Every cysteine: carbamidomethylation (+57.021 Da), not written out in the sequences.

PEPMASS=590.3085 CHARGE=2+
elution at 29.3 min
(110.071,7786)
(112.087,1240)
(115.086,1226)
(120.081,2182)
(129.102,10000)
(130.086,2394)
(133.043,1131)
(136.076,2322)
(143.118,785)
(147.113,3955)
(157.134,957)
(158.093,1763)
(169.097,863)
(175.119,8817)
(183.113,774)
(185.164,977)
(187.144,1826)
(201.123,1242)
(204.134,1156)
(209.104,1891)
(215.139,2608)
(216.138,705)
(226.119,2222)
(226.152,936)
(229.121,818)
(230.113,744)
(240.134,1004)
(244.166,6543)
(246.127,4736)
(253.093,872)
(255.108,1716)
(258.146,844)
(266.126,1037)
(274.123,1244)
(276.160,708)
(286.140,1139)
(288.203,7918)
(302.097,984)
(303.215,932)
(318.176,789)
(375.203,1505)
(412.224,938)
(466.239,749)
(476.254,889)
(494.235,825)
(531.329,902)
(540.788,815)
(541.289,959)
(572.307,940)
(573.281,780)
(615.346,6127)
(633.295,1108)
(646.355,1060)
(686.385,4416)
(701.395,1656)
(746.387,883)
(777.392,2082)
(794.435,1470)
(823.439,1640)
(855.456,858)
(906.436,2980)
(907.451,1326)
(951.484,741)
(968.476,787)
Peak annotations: y1 at 175.12; y5 at 615.35; y6 at 686.39; y7 at 823.44; y7^2 at 412.22; y9^2 at 476.25; b2 at 229.12; b3 at 286.14; b5 at 494.24; y1-17 at 158.09; a2 at 201.12; a3 at 258.15; a5 at 466.24; int(GAH) at 266.13; Imm-H at 110.07; Imm-R-17 at 112.09
Best match: LDGAHAPELTR
Confidence in the match: 99%
PTMs: none
Monoisotopic mass: 1178.6044 Da
Bonds covered: 6 of 10
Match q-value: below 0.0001
Species: Oryctolagus cuniculus

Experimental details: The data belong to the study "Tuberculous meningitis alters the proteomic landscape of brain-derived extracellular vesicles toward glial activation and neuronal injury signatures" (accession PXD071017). Derived from Oryctolagus cuniculus. Conditions of this sample: material: brain-derived extracellular vesicles. Peptides were produced with trypsin as the protease. The peptides were measured on Orbitrap Exploris 240.